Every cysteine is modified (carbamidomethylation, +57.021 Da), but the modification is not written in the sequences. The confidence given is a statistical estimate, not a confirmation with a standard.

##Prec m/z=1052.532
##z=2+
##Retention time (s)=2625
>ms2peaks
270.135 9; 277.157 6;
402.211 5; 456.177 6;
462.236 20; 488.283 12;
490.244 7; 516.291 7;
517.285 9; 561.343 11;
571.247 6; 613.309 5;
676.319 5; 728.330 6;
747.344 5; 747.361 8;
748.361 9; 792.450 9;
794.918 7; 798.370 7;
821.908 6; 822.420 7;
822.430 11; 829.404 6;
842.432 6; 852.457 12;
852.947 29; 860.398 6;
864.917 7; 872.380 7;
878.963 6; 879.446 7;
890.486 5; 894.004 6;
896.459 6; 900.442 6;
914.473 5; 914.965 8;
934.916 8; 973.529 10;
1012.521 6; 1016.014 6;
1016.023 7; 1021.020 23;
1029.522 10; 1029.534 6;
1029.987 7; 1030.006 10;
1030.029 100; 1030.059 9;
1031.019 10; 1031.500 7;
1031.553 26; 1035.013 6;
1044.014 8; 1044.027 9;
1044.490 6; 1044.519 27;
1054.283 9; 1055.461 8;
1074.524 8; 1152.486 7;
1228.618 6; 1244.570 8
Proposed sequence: YLANPNSSQVGILACGVQGR
Confidence in the match: highly likely
Modifications: only the fixed ones; Molecular formula: C89H146N28O29S; Intensity explained: 12%; Protein: Alanine dehydrogenase (NEF87_000649, A0ABY6HLI1); Location: 126-145; Taxon: Candidatus Lokiarchaeum; Residues whose order the peaks leave open: Y1-L2, A3-N4, P5-V10, G16-R20
Fragment annotation: y5+ (516.291), y6+ (676.319), y7+ (747.361), y9+ (973.529), y18++ (914.473), b2+ (277.157), b4+ (462.236), b10+ (1074.524), p-NH3++ (1044.014)

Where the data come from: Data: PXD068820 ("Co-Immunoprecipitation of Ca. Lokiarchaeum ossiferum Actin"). The sample was taken from Candidatus Lokiarchaeum ossiferum. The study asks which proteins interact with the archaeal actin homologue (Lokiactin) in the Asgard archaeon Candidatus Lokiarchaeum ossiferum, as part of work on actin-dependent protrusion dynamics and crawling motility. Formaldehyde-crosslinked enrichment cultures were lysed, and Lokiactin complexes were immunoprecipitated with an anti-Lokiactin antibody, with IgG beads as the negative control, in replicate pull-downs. Recorded for this sample: material: formaldehyde-crosslinked cell lysate; treatment: IgG beads (control); extract: immunoprecipitation, on-bead digest. Proteolysis was carried out with trypsin. Mass spectrometer used: timsTOF HT.